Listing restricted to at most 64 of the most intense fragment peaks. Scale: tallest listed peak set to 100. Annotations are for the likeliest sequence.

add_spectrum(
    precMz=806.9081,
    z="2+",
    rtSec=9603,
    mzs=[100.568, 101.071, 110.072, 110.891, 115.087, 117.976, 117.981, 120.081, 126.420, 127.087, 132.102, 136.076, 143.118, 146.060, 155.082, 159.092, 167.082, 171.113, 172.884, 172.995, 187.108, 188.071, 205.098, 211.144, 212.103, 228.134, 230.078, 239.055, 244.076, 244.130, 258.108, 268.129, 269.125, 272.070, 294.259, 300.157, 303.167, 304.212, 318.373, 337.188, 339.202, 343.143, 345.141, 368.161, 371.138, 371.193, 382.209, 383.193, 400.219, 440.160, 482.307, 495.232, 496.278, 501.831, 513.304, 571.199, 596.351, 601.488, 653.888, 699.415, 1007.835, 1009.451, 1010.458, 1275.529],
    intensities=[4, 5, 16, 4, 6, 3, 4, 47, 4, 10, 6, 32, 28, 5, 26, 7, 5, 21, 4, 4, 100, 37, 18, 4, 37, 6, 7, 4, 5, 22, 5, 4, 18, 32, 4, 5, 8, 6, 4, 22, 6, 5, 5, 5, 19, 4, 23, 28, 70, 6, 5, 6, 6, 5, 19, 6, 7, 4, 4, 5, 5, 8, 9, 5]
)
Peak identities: y1 +L (132.102); y3 +NG (303.167); y4 +P (400.219); y5 +L (513.304); b2 +GI (171.113); b3 +E (300.157); b4 +A (371.193); y4-H2O (382.209); y4-NH3 (383.193); y5-NH3 (496.278); a2 (143.118); int(EAG) (258.108); int(PNG) (269.125); int(EAGS) (345.141)
Matches:
* GIEAGSEDIDILPNGL (confidence 0.90)
Formula: C69H113N17O27
Calculated mass: 1611.7992 Da
Precursor mass error: +1.5 ppm
Explained intensity: 29%
Bonds covered: 7 of 15
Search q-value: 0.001
From protein: Serum paraoxonase/arylesterase 2 (PON2, Q15165)
Position in protein: 47-62
Protein's organism: Homo sapiens
Specificity: one end was not made by the enzyme

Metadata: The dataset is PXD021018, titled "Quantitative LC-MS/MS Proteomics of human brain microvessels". Taxonomy: Homo sapiens. Label-free quantitative proteomics of microvessels isolated from human brain samples to measure drug-metabolizing enzymes, transporters and other proteins for use in physiologically based pharmacokinetic models. The samples are individual donor brains. The sample: material: brain microvessels; extract: tryptic peptides (FASP). The digestion used trypsin. Instrument: Q Exactive HF (fragmentation by HCD).